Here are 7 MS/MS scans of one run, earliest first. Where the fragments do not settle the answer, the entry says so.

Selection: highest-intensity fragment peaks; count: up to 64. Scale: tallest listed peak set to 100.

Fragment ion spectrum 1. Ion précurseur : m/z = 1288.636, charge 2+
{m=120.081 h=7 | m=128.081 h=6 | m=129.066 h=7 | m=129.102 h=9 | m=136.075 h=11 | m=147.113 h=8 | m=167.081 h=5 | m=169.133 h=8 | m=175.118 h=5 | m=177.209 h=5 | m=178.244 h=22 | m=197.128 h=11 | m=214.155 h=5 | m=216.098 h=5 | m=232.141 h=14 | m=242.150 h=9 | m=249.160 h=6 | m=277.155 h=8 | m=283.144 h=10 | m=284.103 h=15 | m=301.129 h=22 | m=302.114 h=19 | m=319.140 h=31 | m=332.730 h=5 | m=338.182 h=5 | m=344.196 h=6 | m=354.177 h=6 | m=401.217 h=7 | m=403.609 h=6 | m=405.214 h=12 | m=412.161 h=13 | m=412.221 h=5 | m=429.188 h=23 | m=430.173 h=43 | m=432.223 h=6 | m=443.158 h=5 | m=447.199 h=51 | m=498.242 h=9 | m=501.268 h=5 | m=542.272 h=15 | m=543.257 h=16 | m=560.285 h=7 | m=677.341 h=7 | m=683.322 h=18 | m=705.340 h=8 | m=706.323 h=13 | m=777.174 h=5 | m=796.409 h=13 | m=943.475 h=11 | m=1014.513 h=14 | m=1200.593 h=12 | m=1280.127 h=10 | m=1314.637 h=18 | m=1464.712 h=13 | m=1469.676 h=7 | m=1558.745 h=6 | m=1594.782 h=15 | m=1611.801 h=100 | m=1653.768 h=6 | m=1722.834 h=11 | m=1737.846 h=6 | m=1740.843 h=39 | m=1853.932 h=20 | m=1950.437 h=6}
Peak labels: y1 = 175.118, y2 = 232.141, y4 = 498.242, y6 = 683.322, y7 = 796.409, y8 = 943.475, y9 = 1014.513, y10 = 1200.593, y11 = 1314.637, y14 = 1611.801, y15 = 1740.843, y16 = 1853.932, b2 = 319.140, b3 = 447.199, b4 = 560.285, y14-NH3 = 1594.782, y15-H2O = 1722.834, b2-H2O = 301.129, b2-NH3 = 302.114, b3-H2O = 429.188, b3-NH3 = 430.173, b4-H2O = 542.272, b4-NH3 = 543.257, b5-H2O = 705.340, b5-NH3 = 706.323, parent-NH3 2+ = 1280.127, internal-QI-CO = 214.155, internal-QI = 242.150, internal-IY-CO = 249.160, internal-IY = 277.155, internal-QIY = 405.214, internal-PSIN = 412.221, internal-W[Trp->Kynurenin]QI = 432.223, F immonium = 120.081, Y immonium = 136.075
Best match: QW[Trp->Kynurenin]QIYIEPSINWAFLGQHEGR
Confidence: probable
Elemental formula: C119H170N32O33; Bond coverage: 15 of 20

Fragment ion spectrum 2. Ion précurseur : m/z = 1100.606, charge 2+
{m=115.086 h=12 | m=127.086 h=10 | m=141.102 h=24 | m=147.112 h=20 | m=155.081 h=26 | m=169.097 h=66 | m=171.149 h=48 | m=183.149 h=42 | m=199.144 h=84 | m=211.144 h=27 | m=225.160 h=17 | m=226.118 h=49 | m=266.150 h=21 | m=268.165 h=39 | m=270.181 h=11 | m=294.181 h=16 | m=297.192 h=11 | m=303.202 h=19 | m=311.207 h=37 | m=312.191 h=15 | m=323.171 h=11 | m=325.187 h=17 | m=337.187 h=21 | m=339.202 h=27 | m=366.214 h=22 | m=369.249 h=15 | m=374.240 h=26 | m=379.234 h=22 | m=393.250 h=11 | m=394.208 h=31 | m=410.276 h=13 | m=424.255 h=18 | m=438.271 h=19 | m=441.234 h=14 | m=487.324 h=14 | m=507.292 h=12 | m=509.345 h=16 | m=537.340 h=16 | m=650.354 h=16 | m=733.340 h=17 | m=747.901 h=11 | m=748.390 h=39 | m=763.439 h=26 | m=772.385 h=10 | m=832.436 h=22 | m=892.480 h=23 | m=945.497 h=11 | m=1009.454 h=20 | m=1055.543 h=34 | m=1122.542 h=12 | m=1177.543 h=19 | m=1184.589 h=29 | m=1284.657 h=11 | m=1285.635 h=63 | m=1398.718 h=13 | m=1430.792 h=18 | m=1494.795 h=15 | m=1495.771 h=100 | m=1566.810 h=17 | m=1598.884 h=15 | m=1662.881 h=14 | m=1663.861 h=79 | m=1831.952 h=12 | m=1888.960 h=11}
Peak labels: y1 = 147.112, y3 = 303.202, y4 = 374.240, y5 = 487.324, y6 = 650.354, y7 = 763.439, y8 = 892.480, y9 = 1055.543, y10 = 1184.589, y11 = 1285.635, y12 = 1398.718, y13 = 1495.771, y13 2+ = 748.390, y14 = 1566.810, y15 = 1663.861, y15 2+ = 832.436, y17 = 1831.952, y18 = 1888.960, b2 = 199.144, b4 = 369.249, b6 = 537.340, a2 = 171.149, a6 = 509.345, internal-GP-CO = 127.086, internal-PA-CO = 141.102, internal-GP = 155.081, internal-PA = 169.097, internal-PI-CO = 183.149, internal-PI = 211.144, internal-GPA = 226.118, internal-PAP = 266.150, internal-IGP = 268.165, internal-VIG = 270.181, internal-PIT-H2O = 294.181, internal-PIT = 312.191, internal-GPAP = 323.171, internal-PAPA = 337.187, internal-IGPA = 339.202, internal-PAPI = 379.234, internal-PITE = 441.234, internal-PITEYE = 733.340
Best match: VVIGPAPAPITEYELM[Dioxidation]IAGVK
Confidence: probable
Elemental formula: C101H166N22O30S; Bond coverage: 17 of 20

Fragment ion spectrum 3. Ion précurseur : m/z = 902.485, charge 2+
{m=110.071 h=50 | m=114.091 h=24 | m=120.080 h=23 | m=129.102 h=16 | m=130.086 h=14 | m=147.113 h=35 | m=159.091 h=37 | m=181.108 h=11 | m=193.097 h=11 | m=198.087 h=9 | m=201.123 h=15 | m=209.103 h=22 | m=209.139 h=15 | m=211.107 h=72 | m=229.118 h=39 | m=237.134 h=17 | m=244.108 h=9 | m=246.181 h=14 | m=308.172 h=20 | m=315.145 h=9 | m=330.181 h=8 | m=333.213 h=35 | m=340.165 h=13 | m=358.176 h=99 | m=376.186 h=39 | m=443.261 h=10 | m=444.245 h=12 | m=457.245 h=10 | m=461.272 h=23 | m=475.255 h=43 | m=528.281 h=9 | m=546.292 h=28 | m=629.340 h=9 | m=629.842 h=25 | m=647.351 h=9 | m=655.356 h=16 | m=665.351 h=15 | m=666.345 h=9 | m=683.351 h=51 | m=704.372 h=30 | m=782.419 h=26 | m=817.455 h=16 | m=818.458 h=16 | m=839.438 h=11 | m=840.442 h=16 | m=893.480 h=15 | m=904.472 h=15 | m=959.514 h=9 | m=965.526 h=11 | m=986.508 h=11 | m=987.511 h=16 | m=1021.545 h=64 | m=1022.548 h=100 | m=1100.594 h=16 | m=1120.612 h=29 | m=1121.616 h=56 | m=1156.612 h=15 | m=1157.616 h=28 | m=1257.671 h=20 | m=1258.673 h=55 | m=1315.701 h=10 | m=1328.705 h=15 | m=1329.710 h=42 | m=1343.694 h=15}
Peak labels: y1 = 147.113, y2 = 246.181, y3 = 333.213, y4 = 461.272, y5 = 647.351, y6 = 704.372, y7 = 817.455, y9 = 1021.545, y10 = 1120.612, y11 = 1257.671, y11 2+ = 629.340, y12 = 1328.705, b8 = 840.442, b9 = 987.511, b10 = 1100.594, b11 = 1157.616, b12 = 1343.694, y1-H2O = 129.102, y1-NH3 = 130.086, y4-H2O = 443.261, y4-NH3 = 444.245, a9 = 959.514, a12 = 1315.701, parent-H2O 2+ = 893.480, internal-VAH = 308.172, H immonium = 110.071, F immonium = 120.080, W immonium = 159.091, y7 isotope = 818.458
Best match: [Carbamyl]-VSFVAHVGFLGWQSVK
Confidence: uncertain

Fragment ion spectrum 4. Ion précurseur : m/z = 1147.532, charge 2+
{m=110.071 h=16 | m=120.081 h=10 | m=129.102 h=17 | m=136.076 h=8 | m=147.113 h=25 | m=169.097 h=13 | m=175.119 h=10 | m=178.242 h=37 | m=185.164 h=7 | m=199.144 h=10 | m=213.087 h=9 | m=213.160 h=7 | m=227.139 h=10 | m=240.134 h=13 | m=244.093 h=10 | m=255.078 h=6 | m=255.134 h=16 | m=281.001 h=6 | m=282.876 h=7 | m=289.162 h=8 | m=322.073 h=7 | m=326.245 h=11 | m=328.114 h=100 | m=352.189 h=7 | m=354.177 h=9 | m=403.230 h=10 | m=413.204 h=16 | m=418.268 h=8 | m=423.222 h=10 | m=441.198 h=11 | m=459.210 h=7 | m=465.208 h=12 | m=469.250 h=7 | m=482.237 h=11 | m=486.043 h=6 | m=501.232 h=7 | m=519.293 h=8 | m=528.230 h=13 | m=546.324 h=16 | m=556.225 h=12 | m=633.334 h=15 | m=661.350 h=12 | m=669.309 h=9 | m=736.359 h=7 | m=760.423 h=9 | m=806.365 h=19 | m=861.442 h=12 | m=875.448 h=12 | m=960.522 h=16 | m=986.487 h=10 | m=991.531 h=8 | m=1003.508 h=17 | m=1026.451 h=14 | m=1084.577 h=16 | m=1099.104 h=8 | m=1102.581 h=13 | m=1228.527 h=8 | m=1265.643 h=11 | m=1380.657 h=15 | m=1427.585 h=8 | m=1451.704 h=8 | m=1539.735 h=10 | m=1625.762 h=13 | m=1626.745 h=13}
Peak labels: y1 = 147.113, y4 = 418.268, y5 = 546.324, y6 = 661.350, y7 = 760.423, y8 = 875.448, y9 = 1003.508, y10 = 1102.581, y11 = 1265.643, y12 = 1380.657, y13 = 1451.704, y15 = 1625.762, b4 = 441.198, b5 = 556.225, b6 = 669.309, y1-H2O = 129.102, y9-NH3 = 986.487, y10-H2O = 1084.577, a4 = 413.204, a5 = 528.230, internal-PDD = 328.114, Y immonium = 136.076
Best match: [Formyl]-SLPDDISSADYVQDVDQSALK
Confidence: favoured
Also possible: S[Formyl]LPDDISSADYVQDVDQSALK - outside chance

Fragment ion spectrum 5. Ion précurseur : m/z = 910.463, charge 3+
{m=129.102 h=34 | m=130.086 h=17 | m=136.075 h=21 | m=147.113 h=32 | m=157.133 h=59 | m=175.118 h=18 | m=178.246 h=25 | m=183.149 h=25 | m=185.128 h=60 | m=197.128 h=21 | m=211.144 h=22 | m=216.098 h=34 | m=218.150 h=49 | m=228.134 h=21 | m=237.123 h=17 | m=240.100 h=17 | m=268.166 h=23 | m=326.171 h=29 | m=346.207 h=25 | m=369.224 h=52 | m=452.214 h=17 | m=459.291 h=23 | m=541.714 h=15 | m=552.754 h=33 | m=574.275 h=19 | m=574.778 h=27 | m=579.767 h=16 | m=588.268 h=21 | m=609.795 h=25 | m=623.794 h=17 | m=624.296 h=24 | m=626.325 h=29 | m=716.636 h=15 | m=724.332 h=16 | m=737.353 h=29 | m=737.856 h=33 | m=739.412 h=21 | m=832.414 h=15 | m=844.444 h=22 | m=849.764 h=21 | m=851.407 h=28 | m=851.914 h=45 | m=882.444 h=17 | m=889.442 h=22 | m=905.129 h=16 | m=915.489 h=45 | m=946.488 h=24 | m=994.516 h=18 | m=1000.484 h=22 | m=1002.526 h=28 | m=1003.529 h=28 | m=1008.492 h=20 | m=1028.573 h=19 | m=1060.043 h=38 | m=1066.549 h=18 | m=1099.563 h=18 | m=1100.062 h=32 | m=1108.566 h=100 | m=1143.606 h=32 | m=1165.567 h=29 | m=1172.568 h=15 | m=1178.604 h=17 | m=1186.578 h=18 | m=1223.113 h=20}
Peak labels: none made
Best match: no confident match

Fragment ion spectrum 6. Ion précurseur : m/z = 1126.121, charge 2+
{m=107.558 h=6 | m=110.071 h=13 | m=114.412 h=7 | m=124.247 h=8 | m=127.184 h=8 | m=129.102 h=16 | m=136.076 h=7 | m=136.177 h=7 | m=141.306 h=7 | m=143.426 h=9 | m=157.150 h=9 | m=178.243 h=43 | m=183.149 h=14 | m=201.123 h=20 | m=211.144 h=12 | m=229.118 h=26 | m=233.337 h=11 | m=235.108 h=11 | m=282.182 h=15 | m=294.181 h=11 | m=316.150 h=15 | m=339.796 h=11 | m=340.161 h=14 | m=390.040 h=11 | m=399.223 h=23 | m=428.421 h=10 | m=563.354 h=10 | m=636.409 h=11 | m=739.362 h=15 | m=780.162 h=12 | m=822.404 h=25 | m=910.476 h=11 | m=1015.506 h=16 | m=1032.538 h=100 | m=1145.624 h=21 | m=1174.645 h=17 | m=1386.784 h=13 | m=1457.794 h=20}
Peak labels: y2 = 294.181, y7 = 822.404, y9 = 1032.538, y10 = 1145.624, y12 = 1386.784, y13 = 1457.794, b2 = 229.118, b4 = 399.223, y1-H2O = 129.102, y9-NH3 = 1015.506, a2 = 201.123, internal-PI-CO = 183.149, internal-PI = 211.144, internal-PIA = 282.182, internal-GANP = 340.161, internal-PIAIQI = 636.409
Best match: DILGANPIAIQIPIGAE[Methyl]E[Methyl]NFK
Confidence: outside chance

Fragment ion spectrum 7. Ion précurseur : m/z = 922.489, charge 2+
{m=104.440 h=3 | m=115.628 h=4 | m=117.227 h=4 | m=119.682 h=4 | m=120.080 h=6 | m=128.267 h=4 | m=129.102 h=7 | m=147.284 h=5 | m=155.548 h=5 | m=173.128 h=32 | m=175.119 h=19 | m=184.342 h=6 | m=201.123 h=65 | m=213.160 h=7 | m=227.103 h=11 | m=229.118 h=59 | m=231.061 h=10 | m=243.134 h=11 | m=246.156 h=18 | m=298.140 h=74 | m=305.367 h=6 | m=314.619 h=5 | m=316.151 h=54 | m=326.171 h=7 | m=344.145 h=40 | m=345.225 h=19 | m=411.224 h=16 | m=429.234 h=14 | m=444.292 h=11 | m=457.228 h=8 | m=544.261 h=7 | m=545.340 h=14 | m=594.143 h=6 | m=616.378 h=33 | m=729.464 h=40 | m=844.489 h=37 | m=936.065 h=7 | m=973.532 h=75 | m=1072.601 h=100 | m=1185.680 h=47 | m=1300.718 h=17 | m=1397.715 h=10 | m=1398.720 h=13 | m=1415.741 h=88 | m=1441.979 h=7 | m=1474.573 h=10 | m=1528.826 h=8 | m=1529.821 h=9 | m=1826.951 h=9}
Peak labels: y1 = 175.119, y2 = 246.156, y3 = 345.225, y4 = 444.292, y5 = 545.340, y6 = 616.378, y7 = 729.464, y8 = 844.489, y9 = 973.532, y10 = 1072.601, y11 = 1185.680, y12 = 1300.718, y13 = 1415.741, y14 = 1528.826, b2 = 229.118, b3 = 316.151, b4 = 429.234, b5 = 544.261, y13-H2O = 1397.715, y13-NH3 = 1398.720, b3-H2O = 298.140, b4-H2O = 411.224, a2 = 201.123, internal-IV = 213.160, internal-N[Deamidated]D = 231.061, internal-LN[Deamidated]D = 344.145, internal-LN[Deamidated]DI = 457.228, y14 isotope = 1529.821
Best match: DLSLN[Deamidated]DIVEDIATVVAR
Confidence: secure
Elemental formula: C79H134N20O30; Bond coverage: 15 of 16; Protein match: Pyrophosphate--fructose 6-phosphate 1-phosphotransferase (pfp, A0A2M8TLD3); Position in protein: 276-292

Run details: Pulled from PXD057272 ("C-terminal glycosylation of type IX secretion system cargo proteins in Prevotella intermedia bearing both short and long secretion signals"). Sample origin: Prevotella intermedia ATCC 25611 = DSM 20706. The sample: strain: ATCC 25611; medium: brain-heart infusion and tryptic soy broth with hemin, vitamin K and cysteine; time: 24 h growth. Digestion: trypsin. Recorded on Orbitrap Fusion Lumos.